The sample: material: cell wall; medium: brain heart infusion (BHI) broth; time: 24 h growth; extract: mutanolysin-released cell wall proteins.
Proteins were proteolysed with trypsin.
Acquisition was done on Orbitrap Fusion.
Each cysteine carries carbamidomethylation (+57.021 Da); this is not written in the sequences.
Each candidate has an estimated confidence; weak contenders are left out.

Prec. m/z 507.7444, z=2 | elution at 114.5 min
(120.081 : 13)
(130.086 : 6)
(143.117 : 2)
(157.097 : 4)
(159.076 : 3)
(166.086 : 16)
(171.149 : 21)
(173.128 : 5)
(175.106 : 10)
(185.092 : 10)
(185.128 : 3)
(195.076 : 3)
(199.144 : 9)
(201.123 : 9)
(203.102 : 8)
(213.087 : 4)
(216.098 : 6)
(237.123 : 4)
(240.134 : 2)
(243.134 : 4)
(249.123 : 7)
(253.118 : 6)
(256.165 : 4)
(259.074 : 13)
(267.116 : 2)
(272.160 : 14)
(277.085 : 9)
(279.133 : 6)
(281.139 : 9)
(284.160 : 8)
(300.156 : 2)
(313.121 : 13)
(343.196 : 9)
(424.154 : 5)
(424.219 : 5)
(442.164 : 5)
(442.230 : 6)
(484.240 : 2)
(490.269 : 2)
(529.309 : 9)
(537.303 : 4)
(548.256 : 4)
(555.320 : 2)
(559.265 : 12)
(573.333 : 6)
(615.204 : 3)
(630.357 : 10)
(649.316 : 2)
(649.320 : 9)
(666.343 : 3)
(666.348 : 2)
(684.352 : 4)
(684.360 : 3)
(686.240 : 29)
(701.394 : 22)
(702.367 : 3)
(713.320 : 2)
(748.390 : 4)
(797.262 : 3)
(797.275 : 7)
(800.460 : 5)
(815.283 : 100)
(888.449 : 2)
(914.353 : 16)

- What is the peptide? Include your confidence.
  TTVTGIEM[Oxidation]F
Estimated probability: 99%

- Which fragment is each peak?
    120.081 immonium F
  166.086 y1
  175.106 a2
  185.092 b2-H2O
  203.102 b2
  249.123 y2-CH4SO
  272.160 internal-TGI
  284.160 b3-H2O
  300.156 internal-GIE
  313.121 y2
  424.154 y3-H2O
  442.164 y3
  442.230 b5-H2O
  555.320 b6-H2O
  649.320 y6-CH4SO
  684.360 b7-H2O
  702.367 b7
  713.320 y6
  748.390 y7-CH4SO